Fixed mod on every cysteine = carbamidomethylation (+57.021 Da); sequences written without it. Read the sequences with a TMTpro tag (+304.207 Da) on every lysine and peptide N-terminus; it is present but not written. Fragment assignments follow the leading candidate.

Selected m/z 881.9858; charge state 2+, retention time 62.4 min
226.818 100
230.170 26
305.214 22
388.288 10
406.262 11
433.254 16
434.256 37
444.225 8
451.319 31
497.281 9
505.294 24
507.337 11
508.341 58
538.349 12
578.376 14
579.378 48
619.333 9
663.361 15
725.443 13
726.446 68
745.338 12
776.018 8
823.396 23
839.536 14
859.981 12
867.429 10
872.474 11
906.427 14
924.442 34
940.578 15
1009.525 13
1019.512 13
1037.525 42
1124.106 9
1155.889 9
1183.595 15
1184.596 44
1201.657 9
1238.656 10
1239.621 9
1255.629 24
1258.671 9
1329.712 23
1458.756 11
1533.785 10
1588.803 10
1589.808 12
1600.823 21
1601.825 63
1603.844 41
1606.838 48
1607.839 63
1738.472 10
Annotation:
| m/z | ion |
|---|---|
| 305.214 | cleaved tag |
| 406.262 | a1+ |
| 434.256 | b1+ |
| 451.319 | y1+ |
| 505.294 | b2+ |
| 508.341 | y2+ |
| 579.378 | y3+ |
| 663.361 | b4+ |
| 726.446 | y4+ |
| 823.396 | b5+ |
| 839.536 | y5+ |
| 906.427 | b6-H2O+ |
| 924.442 | b6+ |
| 940.578 | y6+ |
| 1009.525 | a7+ |
| 1019.512 | b7-H2O+ |
| 1037.525 | b7+ |
| 1184.596 | b8+ |
| 1201.657 | y8+ |
| 1255.629 | b9+ |
| 1258.671 | y9+ |
| 1329.712 | y10+ |
Rank 1: EAGTCTIFAGK
Match probability: 0.99
Also possible: n/a
Modified residues: only the fixed ones | Calculated mass: 1761.9581 Da | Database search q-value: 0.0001 | Protein: High-potential iron-sulfur protein (Bd1802, Q6MM43) | Location: 98-108 | Residues whose order the peaks leave open: none

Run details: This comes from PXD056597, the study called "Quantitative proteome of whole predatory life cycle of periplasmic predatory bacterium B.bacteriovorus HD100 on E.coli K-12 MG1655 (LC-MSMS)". Species of origin: Bdellovibrio bacteriovorus HD100. Recorded for this sample: strain: HD100 and K-12 MG1655; material: cell pellet; genotype: wild type; medium: Ca/HEPES buffer. The enzyme used for digestion was trypsin. Recorded on Orbitrap Fusion Lumos.